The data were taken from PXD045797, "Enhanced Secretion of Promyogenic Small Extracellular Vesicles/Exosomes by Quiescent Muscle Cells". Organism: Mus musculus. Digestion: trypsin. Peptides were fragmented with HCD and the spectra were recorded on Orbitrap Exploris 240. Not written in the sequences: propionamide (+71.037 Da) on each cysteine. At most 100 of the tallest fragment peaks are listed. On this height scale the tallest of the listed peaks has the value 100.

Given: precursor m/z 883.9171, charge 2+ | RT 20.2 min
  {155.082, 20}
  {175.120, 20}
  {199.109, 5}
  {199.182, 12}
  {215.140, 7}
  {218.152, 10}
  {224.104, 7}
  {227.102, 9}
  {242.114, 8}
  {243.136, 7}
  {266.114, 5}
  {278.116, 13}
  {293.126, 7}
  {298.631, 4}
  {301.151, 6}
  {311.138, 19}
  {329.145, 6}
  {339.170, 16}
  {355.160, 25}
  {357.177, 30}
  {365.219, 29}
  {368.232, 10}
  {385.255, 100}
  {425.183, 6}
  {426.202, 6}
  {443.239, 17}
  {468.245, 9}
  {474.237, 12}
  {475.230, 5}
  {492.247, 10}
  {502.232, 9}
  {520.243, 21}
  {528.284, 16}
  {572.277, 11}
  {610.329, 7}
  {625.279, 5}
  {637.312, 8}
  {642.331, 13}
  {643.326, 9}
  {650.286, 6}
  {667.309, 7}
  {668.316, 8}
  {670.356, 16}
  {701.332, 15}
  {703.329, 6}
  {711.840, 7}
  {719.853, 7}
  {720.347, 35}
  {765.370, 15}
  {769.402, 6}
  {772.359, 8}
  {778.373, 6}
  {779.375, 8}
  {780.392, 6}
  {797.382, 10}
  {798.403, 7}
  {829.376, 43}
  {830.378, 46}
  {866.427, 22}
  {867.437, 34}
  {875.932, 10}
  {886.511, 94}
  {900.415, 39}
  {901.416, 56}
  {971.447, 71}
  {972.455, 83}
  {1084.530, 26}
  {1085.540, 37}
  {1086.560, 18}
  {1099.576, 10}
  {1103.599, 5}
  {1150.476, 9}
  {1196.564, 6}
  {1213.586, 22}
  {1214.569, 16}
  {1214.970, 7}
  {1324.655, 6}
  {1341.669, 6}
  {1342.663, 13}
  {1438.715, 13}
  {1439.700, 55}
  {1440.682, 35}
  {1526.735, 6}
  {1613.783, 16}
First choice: GPSSPEQLAAGAEEGGGPR
Reliability: probable
Mods: none
Calculated mass: 1765.8231 Da
Mass error: -2.0 ppm
Backbone bonds with an ion: 13 of 18
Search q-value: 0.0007
Protein: Transcriptional regulator protein Pur-beta (Purb, O35295)
Observed mass: 1765.820 Da
Specificity: one end was not made by the enzyme
Peak identities:
* 972.455 = y11 isotope
* 971.447 = y11
* 830.378 = y9 isotope
* 829.376 = y9
* 900.415 = y10
* 867.437 = b9
* 1084.530 = y12
* 355.160 = internal-PEQ
* 175.120 = y1
* 155.082 = b2
* 311.138 = b4-H2O
* 443.239 = y5
* 701.332 = y7
* 1438.715 = y15
* 572.277 = y6
* 468.245 = internal-PEQL
* 242.114 = b3
* 772.359 = y8
* 719.853 = y15 2+
* 224.104 = b3-H2O
* 301.151 = a4
* 329.145 = b4
* 426.202 = b5
* 778.373 = b8-H2O